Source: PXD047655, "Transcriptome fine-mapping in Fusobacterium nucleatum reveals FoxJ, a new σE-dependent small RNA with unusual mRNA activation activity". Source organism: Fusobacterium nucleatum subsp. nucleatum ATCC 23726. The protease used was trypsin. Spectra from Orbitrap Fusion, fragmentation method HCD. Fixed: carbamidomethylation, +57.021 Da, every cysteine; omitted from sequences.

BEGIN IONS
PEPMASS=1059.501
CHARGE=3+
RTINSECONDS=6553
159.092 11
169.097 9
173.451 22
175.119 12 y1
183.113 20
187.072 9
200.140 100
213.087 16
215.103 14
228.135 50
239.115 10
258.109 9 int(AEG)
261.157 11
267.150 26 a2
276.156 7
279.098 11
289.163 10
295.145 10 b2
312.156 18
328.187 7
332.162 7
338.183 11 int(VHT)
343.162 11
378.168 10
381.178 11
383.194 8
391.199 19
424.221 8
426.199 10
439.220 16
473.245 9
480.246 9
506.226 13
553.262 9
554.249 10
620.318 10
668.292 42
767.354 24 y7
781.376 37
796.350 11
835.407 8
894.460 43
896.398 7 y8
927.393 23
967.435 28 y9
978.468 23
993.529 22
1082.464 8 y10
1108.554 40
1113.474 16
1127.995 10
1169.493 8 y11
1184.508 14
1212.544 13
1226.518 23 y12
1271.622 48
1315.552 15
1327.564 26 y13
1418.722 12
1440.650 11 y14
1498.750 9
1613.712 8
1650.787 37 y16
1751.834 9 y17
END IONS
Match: FFQENNFVYVHTPIITGSDAEGAGEMFR
Probability correct: 90%
Chemical formula: C144H206N36O44S
Calculated mass: 3175.4709 Da
Explained intensity: 22%
Cleavages seen: 12 of 27
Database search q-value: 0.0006
Protein match: Asparagine--tRNA ligase (asnS, D5RE37)
Protein positions: 146-173
Protein's organism: Fusobacterium nucleatum